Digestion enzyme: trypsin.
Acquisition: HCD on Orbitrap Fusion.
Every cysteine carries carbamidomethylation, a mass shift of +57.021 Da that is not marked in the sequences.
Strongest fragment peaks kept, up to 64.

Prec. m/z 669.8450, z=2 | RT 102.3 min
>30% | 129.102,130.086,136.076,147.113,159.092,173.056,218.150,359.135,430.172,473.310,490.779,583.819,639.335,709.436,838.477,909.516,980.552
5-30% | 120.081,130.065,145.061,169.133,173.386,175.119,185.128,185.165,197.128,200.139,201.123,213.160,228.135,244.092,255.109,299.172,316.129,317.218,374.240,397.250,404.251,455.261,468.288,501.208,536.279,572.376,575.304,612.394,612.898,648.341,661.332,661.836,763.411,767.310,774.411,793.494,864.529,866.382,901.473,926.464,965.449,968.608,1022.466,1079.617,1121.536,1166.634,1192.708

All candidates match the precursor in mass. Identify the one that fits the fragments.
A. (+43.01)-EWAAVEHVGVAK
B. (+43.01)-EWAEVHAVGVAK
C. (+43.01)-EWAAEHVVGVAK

Which one? C, (+43.01)-EWAAEHVVGVAK.

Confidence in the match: strong, 90%
Explained peaks: 147.113 (y1), 218.150 (y2), 317.218 (y3), 374.240 (y4), 473.310 (y5), 572.376 (y6), 709.436 (y7), 838.477 (y8), 909.516 (y9), 455.261 (y9^2), 980.552 (y10), 490.779 (y10^2), 1166.634 (y11), 583.819 (y11^2), 173.056 (b1), 359.135 (b2), 430.172 (b3), 501.208 (b4), 767.310 (b6), 866.382 (b7), 965.449 (b8), 1022.466 (b9), 1121.536 (b10), 129.102 (y1-H2O), 130.086 (y1-NH3), 200.139 (y2-H2O), 201.123 (y2-NH3), 575.304 (y11-NH3^2), 145.061 (a1), 661.332 (prec-NH3^2), 228.135 (GVA internal), 159.092 (imm(W)), 661.836 (prec-NH3^2 isotope)